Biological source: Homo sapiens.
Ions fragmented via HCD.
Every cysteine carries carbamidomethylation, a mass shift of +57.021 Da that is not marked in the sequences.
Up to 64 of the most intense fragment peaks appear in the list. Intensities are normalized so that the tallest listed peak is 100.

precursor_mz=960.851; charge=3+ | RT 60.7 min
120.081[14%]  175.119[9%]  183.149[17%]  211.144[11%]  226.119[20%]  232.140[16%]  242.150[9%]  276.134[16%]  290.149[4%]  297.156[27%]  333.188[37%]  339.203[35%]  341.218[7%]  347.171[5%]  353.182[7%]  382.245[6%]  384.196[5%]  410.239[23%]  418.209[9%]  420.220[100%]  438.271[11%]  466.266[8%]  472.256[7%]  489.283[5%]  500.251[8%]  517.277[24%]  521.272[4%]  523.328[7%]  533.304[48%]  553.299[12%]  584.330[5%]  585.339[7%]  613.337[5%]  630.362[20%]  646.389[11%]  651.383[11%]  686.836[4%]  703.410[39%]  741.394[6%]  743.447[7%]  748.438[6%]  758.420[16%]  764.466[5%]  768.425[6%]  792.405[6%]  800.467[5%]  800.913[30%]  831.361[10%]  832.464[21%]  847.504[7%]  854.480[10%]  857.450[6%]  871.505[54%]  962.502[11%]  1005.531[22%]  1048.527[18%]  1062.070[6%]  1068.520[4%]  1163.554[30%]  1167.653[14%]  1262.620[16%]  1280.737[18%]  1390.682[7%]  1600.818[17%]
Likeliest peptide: AAFQVLQLPQALPIQVDSEEGLLSTGR (prob. 99%)
Chemical formula: C128H210N34O41
Calculated mass: 2879.5393 Da
Matched intensity: 85%
Bond coverage: 19 of 26
From protein: Protocadherin-12 (PCDH12, Q9NPG4)
Species: Homo sapiens
Neutral mass: 2879.531 Da
Marked peaks: 120.081 -> Imm-F, 175.119 -> y1+, 183.149 -> internal-LP-CO, 211.144 -> internal-LP, 226.119 -> internal-PQ, 232.140 -> y2+, 242.150 -> internal-LQ, 276.134 -> internal-FQ, 290.149 -> b3+, 297.156 -> internal-PQA, 333.188 -> y3+, 339.203 -> internal-QLP, 341.218 -> internal-QVL, 347.171 -> internal-AFQ, 410.239 -> internal-LPQA, 418.209 -> b4+, 420.220 -> y4+, 438.271 -> internal-PIQV, 489.283 -> a5+, 500.251 -> b5-NH3+, 517.277 -> b5+, 533.304 -> y5+, 553.299 -> internal-PIQVD, 613.337 -> b6-NH3+, 630.362 -> b6+, 646.389 -> y6+, 686.836 -> y13-H2O++, 703.410 -> y7+, 741.394 -> b7-NH3+, 758.420 -> b7+, 792.405 -> y15-NH3++, 800.913 -> y15++, 854.480 -> b8-NH3+, 857.450 -> y16++, 871.505 -> b8+, 1005.531 -> y19++, 1048.527 -> y10+, 1062.070 -> y20++, 1163.554 -> y11+, 1167.653 -> b11+, 1262.620 -> y12+, 1280.737 -> b12+, 1390.682 -> y13+, 1600.818 -> y15+